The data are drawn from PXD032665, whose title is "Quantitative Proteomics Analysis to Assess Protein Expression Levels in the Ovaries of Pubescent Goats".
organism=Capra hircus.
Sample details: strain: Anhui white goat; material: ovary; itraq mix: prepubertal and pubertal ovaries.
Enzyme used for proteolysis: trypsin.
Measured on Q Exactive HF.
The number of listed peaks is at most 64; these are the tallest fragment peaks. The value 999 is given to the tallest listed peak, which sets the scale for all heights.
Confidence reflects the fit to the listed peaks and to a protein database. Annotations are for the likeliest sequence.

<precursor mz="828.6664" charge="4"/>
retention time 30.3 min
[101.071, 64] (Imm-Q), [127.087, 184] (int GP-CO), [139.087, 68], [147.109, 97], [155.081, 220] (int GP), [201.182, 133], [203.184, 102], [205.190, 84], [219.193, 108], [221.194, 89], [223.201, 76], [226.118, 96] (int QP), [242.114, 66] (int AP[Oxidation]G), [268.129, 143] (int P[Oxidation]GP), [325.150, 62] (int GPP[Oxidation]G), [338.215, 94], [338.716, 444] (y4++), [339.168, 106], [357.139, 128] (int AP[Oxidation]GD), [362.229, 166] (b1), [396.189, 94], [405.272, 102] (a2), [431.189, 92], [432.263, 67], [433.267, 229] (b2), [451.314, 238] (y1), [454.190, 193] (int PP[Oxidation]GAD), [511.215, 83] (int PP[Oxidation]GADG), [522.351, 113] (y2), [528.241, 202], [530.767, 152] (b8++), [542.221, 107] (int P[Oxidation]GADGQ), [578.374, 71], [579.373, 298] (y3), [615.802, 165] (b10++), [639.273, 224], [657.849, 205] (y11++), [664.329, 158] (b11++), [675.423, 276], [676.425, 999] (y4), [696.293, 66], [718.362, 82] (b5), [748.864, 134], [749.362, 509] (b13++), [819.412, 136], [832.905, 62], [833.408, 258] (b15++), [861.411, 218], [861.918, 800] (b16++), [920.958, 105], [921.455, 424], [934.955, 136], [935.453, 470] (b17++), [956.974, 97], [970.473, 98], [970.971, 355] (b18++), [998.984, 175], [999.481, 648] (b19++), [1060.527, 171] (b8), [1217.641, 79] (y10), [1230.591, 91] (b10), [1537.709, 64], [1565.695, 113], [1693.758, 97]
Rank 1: [iTRAQ8plex]-GAP[Oxidation]GDRGEP[Oxidation]GPP[Oxidation]GPAGFAGPP[Oxidation]GADGQPGAK[iTRAQ8plex], 0.70 / none of these, 0.30